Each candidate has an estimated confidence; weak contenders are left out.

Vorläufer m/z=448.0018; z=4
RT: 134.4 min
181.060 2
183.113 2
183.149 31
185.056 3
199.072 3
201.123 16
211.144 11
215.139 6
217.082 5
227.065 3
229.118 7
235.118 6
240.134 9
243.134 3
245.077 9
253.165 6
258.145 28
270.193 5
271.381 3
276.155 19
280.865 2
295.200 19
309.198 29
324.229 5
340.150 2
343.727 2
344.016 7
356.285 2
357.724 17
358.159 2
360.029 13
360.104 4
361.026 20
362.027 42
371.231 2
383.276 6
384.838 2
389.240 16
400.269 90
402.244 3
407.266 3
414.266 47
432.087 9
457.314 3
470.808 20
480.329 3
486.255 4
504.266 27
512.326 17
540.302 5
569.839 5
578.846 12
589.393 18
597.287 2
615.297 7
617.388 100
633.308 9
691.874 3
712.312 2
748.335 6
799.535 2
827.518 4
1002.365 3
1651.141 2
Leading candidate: IRIPHPILTDEDLEK (secure)
Modified residues: none; Elemental formula: C80H133N21O25; Precursor error: -0.0 ppm; Explained intensity: 68%; Cleavages seen: 12 of 14; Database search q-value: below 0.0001; Taxon: Chlorobaculum tepidum; Order taken from the database: I1-R2, E14-K15
Assignments: 276.155 = y2; 389.240 = y3; 504.266 = y4; 633.308 = y5; 748.335 = y6; 270.193 = b2; 383.276 = b3; 480.329 = b4; 617.388 = b5; 309.198 = b5(2+); 357.724 = b6(2+); 827.518 = b7; 414.266 = b7(2+); 470.808 = b8(2+); 578.846 = b10(2+); 258.145 = y2-18; 371.231 = y3-18; 486.255 = y4-18; 615.297 = y5-18; 253.165 = b2-17; 512.326 = b9-18(2+); 569.839 = b10-18(2+); 691.874 = b12-18(2+); 589.393 = a5; 799.535 = a7; 183.149 = int. IP-28; 199.072 = int. TD-18; 201.123 = int. DL-28; 211.144 = int. IP; 215.139 = int. LT; 217.082 = int. TD; 227.065 = int. DE-18; 229.118 = int. DL; 235.118 = int. PH; 243.134 = int. LE; 245.077 = int. DE; 324.229 = int. PIL; 340.150 = int. EDL-18; 358.159 = int. EDL; 360.104 = int. DED; 540.302 = int. PILTD

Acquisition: Sample: Chlorobaculum tepidum TLS. Conditions of this sample: material: whole cell lysate; time: 40 hours post incubation. Protease used: trypsin. Fragmentation was carried out by HCD.